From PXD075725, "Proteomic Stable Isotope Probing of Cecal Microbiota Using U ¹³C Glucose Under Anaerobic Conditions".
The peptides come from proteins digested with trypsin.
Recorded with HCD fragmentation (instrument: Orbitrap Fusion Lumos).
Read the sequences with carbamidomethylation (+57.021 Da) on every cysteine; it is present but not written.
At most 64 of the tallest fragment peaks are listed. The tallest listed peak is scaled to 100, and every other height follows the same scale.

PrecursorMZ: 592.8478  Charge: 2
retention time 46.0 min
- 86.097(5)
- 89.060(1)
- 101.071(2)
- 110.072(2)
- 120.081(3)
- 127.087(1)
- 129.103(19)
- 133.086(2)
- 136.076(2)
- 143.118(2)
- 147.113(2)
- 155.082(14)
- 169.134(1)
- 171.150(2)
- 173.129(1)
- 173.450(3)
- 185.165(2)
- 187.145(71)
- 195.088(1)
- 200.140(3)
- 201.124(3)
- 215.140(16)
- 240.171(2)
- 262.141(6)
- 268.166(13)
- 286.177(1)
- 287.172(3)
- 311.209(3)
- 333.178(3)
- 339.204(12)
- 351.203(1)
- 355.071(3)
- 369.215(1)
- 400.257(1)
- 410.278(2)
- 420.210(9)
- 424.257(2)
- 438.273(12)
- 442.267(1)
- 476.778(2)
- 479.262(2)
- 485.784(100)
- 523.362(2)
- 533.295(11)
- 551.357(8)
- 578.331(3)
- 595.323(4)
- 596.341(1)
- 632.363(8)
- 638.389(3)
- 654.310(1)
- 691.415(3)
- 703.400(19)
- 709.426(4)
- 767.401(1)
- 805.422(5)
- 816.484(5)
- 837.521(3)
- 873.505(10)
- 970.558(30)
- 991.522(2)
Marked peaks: {"y10++": 485.784, "a2": 187.145, "y10": 970.558, "y7": 703.400, "b2": 215.140, "internal PG": 155.082, "internal LPG": 268.166, "internal PGIA": 339.204, "internal PGIAV": 438.273, "y5": 533.295, "y9": 873.505, "y4": 420.210, "y6": 632.363, "internal PGIAVI": 551.357, "y2": 262.141, "y8": 816.484, "L/I immonium": 86.097, "internal IS": 201.124, "internal AK": 200.140, "internal SAK": 287.172, "y3": 333.178, "y10-H2O++": 476.778, "internal ISAK": 400.257, "internal PG-CO": 127.087, "internal IS-CO": 173.129, "b4": 369.215, "b4-H2O": 351.203}
Sequence: TLPGIAVISAKD
ID confidence: 99%
Elemental formula: C53H93N13O17
Theoretical neutral mass: 1183.6812 Da
Order taken from the database: T1-L2, K11-D12